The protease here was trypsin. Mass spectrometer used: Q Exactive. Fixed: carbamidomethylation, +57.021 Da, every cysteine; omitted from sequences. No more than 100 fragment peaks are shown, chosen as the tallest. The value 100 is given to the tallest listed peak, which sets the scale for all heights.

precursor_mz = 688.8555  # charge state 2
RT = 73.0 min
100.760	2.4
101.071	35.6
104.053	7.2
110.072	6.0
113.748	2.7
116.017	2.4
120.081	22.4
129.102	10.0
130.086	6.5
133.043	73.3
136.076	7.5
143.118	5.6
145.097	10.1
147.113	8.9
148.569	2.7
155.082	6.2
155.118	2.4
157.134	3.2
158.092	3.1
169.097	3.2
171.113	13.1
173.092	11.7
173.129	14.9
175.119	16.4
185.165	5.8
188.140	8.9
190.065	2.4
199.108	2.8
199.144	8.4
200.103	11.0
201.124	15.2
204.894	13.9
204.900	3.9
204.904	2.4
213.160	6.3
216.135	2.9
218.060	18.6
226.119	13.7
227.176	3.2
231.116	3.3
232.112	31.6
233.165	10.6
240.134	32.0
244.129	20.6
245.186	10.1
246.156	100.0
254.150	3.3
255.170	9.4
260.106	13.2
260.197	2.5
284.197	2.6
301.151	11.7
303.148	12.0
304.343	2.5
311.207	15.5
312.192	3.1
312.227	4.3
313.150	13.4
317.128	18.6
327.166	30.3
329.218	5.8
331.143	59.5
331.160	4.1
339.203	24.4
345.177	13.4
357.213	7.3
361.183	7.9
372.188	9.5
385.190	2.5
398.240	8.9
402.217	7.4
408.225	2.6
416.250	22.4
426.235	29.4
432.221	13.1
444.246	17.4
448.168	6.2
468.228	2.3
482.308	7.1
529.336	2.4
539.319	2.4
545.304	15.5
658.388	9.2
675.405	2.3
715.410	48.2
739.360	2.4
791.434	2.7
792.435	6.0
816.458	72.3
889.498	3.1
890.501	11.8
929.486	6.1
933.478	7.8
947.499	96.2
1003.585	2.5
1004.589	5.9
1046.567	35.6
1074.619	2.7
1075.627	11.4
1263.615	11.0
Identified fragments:
  175.119 y1+ +R
  246.156 y2+ +A
  361.183 y3+ +D
  432.221 y4+ +A
  545.304 y5+ +I
  658.388 y6+ +L
  715.410 y7+ +G
  816.458 y8+ +T
  947.499 y9+ +M
  1046.567 y10+ +V
  1263.615 y12+ +GC
  171.113 b2+ +IG
  331.143 b3+ +C
  158.092 y1-NH3+
  929.486 y9-H2O+
  143.118 a2+
  303.148 a3+
  284.197 internal GLI
  317.128 internal GCV
  448.168 internal GCVM
  104.053 M immonium
  133.043 C(cam) immonium
ID: IGCVMTGLIADAR
Certainty: 99%
Modifications: only the fixed ones | Molecular formula: C57H101N17O18S2 | Intensity explained: 47% | Backbone bonds with an ion: 12 of 12 | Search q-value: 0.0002 | Residues whose order the peaks leave open: none
Another precursor seems to contribute: TAQAIVDSGLSALK (2+, m/z 687.39): y1+ 147.113, b2+ 173.092, y2+ 260.197, b3+ 301.151, b4+ 372.188, y7+ 675.405, y9+ 889.498